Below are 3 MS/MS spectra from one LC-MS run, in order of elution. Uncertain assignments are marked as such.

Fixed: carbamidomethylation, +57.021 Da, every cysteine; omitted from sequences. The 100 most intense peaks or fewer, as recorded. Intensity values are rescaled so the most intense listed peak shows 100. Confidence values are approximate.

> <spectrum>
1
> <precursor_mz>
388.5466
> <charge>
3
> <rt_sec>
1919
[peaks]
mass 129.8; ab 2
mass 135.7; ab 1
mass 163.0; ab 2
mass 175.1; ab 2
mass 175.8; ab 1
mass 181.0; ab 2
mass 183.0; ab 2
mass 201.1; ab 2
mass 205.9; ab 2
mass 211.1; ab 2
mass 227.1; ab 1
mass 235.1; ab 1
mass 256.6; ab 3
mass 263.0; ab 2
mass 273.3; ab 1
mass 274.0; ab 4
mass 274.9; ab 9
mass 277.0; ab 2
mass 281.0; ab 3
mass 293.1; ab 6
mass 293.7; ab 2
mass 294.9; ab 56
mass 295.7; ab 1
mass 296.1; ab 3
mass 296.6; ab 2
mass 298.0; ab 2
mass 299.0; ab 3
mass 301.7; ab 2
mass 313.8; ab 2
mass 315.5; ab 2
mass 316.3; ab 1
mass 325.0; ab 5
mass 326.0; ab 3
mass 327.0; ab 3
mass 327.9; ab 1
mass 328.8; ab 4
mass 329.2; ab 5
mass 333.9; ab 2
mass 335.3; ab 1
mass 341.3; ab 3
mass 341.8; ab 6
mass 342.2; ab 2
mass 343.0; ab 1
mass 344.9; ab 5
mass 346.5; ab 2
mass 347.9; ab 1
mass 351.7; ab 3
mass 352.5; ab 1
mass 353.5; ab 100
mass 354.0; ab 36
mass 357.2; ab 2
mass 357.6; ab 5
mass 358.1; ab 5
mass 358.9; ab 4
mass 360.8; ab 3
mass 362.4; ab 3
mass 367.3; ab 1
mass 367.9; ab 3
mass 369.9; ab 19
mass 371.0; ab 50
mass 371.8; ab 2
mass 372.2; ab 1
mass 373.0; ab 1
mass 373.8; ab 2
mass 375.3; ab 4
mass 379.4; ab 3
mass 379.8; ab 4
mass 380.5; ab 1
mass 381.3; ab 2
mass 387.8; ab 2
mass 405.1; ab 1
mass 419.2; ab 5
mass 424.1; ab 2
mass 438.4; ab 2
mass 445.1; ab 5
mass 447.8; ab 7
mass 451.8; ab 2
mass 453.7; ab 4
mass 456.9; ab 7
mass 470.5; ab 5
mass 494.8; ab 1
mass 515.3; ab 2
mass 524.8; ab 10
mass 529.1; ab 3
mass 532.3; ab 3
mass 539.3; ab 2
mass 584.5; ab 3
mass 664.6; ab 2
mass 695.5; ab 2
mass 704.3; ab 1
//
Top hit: unidentified

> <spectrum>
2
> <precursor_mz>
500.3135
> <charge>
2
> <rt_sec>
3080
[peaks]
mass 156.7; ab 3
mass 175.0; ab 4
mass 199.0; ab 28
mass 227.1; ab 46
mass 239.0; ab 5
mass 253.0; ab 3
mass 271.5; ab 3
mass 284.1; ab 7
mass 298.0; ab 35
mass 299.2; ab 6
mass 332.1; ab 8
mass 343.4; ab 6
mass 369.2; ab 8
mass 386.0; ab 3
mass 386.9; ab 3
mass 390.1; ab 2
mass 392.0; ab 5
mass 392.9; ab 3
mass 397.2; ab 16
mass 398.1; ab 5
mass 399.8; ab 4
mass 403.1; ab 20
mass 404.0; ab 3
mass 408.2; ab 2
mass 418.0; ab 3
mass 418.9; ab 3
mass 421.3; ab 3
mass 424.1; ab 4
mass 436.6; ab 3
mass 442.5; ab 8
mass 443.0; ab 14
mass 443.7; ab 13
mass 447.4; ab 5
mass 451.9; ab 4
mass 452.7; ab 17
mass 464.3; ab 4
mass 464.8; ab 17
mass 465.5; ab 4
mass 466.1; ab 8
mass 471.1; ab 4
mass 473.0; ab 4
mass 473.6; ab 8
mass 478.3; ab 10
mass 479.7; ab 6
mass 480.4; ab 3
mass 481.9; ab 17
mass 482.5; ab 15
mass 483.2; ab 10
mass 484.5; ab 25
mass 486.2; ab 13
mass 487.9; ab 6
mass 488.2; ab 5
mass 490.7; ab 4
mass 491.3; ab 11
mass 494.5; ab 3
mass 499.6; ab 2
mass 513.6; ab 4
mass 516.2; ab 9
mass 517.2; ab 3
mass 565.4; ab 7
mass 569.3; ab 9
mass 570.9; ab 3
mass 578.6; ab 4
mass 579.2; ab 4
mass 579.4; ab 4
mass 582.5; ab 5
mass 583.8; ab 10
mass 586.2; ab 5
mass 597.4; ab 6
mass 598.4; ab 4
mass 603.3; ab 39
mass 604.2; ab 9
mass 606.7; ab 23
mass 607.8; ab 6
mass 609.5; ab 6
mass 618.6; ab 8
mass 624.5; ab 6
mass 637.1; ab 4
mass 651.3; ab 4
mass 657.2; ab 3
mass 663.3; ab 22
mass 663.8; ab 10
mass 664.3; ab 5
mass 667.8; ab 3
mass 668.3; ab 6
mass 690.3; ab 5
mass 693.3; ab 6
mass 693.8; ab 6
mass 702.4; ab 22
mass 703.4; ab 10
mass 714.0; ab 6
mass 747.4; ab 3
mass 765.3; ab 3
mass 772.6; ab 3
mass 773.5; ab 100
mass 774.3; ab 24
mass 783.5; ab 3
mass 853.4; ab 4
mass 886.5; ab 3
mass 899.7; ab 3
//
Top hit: ILKEIIDR (doubtful)
Peak identities:
m/z 175.0: y1
m/z 199.0: a2
m/z 227.1: b2
m/z 403.1: y3
m/z 404.0: y3 isotope
m/z 443.7: y7++
m/z 484.5: b4
m/z 491.3: parent-H2O++
m/z 516.2: y4
m/z 517.2: y4 isotope
m/z 597.4: b5
m/z 773.5: y6
m/z 774.3: y6 isotope
m/z 886.5: y7

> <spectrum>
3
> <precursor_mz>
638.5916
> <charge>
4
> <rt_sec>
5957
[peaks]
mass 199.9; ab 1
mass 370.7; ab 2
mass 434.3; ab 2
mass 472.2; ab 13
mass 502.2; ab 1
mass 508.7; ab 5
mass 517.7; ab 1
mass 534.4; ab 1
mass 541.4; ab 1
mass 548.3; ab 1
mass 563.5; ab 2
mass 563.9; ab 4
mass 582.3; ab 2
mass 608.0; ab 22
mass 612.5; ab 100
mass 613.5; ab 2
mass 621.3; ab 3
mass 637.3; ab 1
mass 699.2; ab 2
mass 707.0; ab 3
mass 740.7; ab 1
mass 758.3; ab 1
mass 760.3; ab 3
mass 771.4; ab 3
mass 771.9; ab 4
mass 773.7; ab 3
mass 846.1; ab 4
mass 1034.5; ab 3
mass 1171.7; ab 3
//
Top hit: AQGVQLTAKLGYPITDDLDIYTR (tentative)
Peak identities:
m/z 612.5: y10++ or y16-H2O+++
m/z 1034.5: y18++

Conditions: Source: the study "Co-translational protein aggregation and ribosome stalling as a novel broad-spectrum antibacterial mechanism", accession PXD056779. Organism: Escherichia coli. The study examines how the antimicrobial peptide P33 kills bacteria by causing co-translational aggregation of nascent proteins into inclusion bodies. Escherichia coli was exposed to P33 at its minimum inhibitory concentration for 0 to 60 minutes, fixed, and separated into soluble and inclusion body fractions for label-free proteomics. Experimental condition: material: cells. The protein sample was treated with trypsin for digestion. The measurements were made on LTQ Orbitrap Elite. Fragment tolerance: 0.5 m/z.